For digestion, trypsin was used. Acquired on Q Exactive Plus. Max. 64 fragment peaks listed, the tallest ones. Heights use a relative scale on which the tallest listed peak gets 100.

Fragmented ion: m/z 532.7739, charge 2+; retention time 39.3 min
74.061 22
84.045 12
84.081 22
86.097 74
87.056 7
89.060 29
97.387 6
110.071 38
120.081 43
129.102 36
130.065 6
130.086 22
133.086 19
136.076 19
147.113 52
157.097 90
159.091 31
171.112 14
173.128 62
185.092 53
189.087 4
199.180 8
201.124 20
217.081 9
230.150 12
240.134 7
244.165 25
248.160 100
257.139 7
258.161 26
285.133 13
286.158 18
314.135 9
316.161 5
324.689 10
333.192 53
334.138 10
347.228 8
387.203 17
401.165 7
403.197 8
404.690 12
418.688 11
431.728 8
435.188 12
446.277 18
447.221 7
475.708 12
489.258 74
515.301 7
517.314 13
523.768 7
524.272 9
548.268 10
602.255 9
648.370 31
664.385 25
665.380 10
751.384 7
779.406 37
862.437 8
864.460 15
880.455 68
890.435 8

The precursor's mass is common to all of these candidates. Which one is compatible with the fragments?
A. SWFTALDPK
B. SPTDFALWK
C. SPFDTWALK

B, sequence SPTDFALWK.

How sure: 99%
Assignments:
* 147.113 = y1
* 333.192 = y2
* 446.277 = y3
* 517.314 = y4
* 664.385 = y5
* 779.406 = y6
* 880.455 = y7
* 489.258 = y8²⁺
* 185.092 = b2
* 401.165 = b4
* 129.102 = y1-H2O
* 130.086 = y1-NH3
* 316.161 = y2-NH3
* 862.437 = y7-H2O
* 431.728 = y7-H2O²⁺
* 157.097 = a2
* 523.768 = parent-H2O²⁺
* 189.087 = internal TD-CO
* 217.081 = internal TD
* 314.135 = internal PTD
* 334.138 = internal DFA
* 435.188 = internal TDFA
* 447.221 = internal DFAL
* 74.061 = T immonium
* 84.081 = K-NH3 immonium
* 86.097 = L/I immonium
* 120.081 = F immonium
* 159.091 = W immonium